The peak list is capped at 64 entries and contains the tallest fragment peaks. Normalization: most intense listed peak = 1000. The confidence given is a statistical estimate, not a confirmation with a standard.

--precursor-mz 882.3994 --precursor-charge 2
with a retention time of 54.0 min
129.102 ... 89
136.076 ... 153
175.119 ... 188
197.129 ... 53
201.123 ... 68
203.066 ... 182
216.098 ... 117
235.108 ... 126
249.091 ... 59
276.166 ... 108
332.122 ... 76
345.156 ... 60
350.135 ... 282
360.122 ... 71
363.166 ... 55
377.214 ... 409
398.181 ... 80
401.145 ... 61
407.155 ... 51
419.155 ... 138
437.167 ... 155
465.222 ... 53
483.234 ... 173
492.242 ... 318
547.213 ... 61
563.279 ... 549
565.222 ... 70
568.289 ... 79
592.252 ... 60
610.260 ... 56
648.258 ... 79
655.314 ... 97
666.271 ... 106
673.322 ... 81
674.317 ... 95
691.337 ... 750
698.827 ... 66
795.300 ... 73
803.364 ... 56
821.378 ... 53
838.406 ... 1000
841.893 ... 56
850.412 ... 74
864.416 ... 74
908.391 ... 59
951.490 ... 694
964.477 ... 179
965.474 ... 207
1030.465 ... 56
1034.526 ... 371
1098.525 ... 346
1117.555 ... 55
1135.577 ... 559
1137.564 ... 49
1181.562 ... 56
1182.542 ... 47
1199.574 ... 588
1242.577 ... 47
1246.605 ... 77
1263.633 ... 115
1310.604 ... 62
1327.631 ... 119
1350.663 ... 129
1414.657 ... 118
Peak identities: {"838.41": "y(7)", "691.34": "y(6)", "951.49": "y(8)", "1199.57": "y(10)", "1135.58": "y(10)-CH4SO", "563.28": "y(5)", "377.21": "y(3)", "1034.53": "y(9)-CH4SO", "1098.53": "y(9)", "492.24": "y(4)", "350.14": "b(3)", "175.12": "y(1)", "203.07": "b(2)", "437.17": "b(4)", "419.16": "b(4)-H2O", "1350.66": "y(12)-CH4SO", "235.11": "internal FS", "1327.63": "y(11)", "1414.66": "y(12)", "216.10": "internal SQ", "1263.63": "y(11)-CH4SO", "276.17": "y(2)", "666.27": "b(6)", "655.31": "y(11)-H2O^2+", "674.32": "y(6)-NH3", "673.32": "y(6)-H2O", "648.26": "b(6)-H2O", "332.12": "b(3)-H2O", "795.30": "b(7)-H2O", "565.22": "b(5)", "698.83": "y(12)-H2O^2+", "1310.60": "y(11)-NH3", "547.21": "b(5)-H2O", "345.16": "internal FSQ-H2O", "908.39": "b(8)-H2O", "249.09": "internal TM[Oxidation]", "1181.56": "y(10)-H2O", "363.17": "internal FSQ", "821.38": "y(7)-NH3", "1182.54": "y(10)-NH3"}
Possible peptides:
1. SDFSQTM[Oxidation]LFQAN[Deamidated]TTR, firm
PTMs: oxidation on M7 and deamidation on N12; Molecular formula: C74H114N20O28S; Error: +0.6 ppm; Explained intensity: 81%; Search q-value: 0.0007; Taxon: Cricetulus griseus; Observed mass: 1762.784 Da; Residues whose order the peaks leave open: S1-D2

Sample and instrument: Derived from Cricetulus griseus. Recorded for this sample: strain: CHO cells; material: cells; extract: cell surface capture N-glycopeptides (biotin hydrazide, streptavidin, PNGaseF release). Proteins were proteolysed with trypsin. The measurements were made on Q Exactive HF-X.